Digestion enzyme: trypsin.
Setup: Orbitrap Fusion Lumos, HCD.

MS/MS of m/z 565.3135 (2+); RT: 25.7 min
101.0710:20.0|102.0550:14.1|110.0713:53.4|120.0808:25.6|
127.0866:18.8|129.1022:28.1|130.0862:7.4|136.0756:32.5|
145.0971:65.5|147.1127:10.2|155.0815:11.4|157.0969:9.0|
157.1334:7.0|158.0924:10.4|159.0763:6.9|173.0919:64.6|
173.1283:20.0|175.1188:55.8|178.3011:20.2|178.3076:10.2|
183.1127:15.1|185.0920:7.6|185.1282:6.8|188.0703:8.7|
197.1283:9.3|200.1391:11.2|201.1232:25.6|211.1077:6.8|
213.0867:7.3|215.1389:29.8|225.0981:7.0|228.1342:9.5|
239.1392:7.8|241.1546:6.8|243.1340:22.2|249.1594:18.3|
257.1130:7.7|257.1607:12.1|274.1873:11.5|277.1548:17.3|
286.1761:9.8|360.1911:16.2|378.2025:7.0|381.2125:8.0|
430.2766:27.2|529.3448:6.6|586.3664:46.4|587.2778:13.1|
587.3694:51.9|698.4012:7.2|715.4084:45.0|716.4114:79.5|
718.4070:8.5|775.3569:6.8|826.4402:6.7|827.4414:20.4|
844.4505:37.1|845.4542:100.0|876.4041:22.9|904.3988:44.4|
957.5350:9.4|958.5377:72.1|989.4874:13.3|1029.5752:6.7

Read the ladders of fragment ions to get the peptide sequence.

A precursor at m/z 565.3135 with charge 2+ means a neutral mass of 1128.612 Da.

The y ions, taken from the C-terminus, build up from water plus a proton (19.018):
y1 175.1188: +156.1010 = R
y2 274.1873: +99.0685 = V
y? 430.2766: +156.0893 = a gap that may be R, or G + V (this step gives no order)
y? 529.3448: +99.0682 = V
y? 586.3664: +57.0216 = G
y? 715.4084: +129.0420 = E
y? 844.4505: +129.0421 = E
y? 957.5350: +113.0845 = L/I
From the last y ion to the intact peptide (MH+): 172.08 = a gap that may be A + T (this step gives no order)

The b ions, taken from the N-terminus, build up from a proton (1.007):
b2 173.0919: +172.0846 = a gap that may be A + T (this step gives no order)
b3 286.1761: +113.0842 = L/I

Putting the steps together: {172.0846}LEEGV{156.0893}VR. This is not a full sequence. I and L are not distinguished.

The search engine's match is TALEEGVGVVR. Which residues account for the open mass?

Gap 172.0846 -> TA (172.085)
Gap 156.0893 -> GV (156.090)
Total: 1128.614 Da calculated, 1128.612 Da from the precursor.

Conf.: almost certain, 99%
Peak identities: {"imm(E)": 102.0550, "a2": 145.0971, "b2-H2O": 155.0815, "y1-NH3": 158.0924, "b2": 173.0919, "y1": 175.1188, "y2-NH3": 257.1607, "y2": 274.1873, "b3": 286.1761, "y4": 430.2766, "y5": 529.3448, "y6": 586.3664, "y7": 715.4084, "y8-H2O": 826.4402, "y8": 844.4505, "y9": 957.5350}